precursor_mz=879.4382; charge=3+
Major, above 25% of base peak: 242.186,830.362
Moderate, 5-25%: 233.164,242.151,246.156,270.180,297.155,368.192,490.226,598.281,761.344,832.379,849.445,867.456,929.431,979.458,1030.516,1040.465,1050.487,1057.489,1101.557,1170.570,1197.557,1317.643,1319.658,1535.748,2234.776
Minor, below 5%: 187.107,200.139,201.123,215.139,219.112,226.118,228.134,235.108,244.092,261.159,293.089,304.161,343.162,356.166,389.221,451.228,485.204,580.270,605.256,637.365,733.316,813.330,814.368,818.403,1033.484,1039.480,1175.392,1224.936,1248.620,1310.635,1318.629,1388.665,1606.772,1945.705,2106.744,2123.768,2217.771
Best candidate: (cam)-VLPAQATEYAFAFIQVPQDEDAR
Estimated probability: 70%
Observed mass: 2635.293 Da
Fragment assignments: 830.362 y7, 242.186 a2, 1057.489 y9, 929.431 y8, 270.180 b2, 1101.557 b10, 246.156 y2, 1170.570 y10, 1030.516 b9, 490.226 y4, 1040.465 y9-NH3, 297.155 int. PAQ, 598.281 int. PAQATE, 1319.658 b12, 1535.748 y13, 1317.643 y11, 849.445 b8-H2O, 368.192 int. PAQA, 242.151 int. IQ, 233.164 int. FI-CO, 867.456 b8, 200.139 int. QV-CO, 1039.480 y9-H2O, 244.092 int. QD, 1248.620 b11, 1388.665 y12, 637.365 b6, 228.134 int. QV, 219.112 int. AF, 261.159 int. FI, 605.256 y5, 813.330 y7-NH3, 1606.772 y14, 226.118 int. PQ, 733.316 y6, 235.108 int. YA

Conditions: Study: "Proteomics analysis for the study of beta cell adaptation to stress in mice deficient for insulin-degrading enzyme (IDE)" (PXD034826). The material is from Mus musculus. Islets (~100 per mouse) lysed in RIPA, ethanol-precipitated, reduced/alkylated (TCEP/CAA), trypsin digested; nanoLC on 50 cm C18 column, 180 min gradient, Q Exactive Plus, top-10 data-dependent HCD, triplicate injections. Sample details: strain: NOD; material: pancreatic islets. Proteolysis: trypsin. Fragment m/z values are singly charged equivalents where a charge could be assigned, and as recorded otherwise.